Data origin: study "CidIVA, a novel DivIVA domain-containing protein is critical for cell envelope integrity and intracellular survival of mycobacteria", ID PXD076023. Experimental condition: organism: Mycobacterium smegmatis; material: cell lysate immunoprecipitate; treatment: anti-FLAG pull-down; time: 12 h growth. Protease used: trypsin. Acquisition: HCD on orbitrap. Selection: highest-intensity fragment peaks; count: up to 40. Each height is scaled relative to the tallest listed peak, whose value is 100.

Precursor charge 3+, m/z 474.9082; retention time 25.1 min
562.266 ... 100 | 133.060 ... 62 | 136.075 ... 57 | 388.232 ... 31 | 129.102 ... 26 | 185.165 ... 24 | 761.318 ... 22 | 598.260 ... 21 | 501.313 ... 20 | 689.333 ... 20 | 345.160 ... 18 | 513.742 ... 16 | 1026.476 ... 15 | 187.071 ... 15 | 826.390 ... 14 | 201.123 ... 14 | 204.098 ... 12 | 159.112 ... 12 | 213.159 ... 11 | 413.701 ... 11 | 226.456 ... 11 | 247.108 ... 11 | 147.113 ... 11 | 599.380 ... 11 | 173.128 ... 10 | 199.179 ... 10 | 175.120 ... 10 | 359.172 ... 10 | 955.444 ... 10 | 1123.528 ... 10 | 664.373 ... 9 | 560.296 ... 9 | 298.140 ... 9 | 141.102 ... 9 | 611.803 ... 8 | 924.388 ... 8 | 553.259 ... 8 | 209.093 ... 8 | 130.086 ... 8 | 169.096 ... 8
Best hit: ISVPAEHEQWAR
Reliability: very high
PTMs: none; Elemental formula: C63H95N19O19; Error: -1.7 ppm; Intensity explained: 37%; Bonds covered: 8 of 11; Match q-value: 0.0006
What each peak is: y_1 (175.120), y_4 (560.296), y_5 (689.333), y_6 (826.390), y_6^2 (413.701), y_7 (955.444), y_8 (1026.476), y_8^2 (513.742), y_9 (1123.528), y_9^2 (562.266), y_10^2 (611.803), b_2 (201.123), y_9-H2O^2 (553.259), a_2 (173.128), PAE internal (298.140)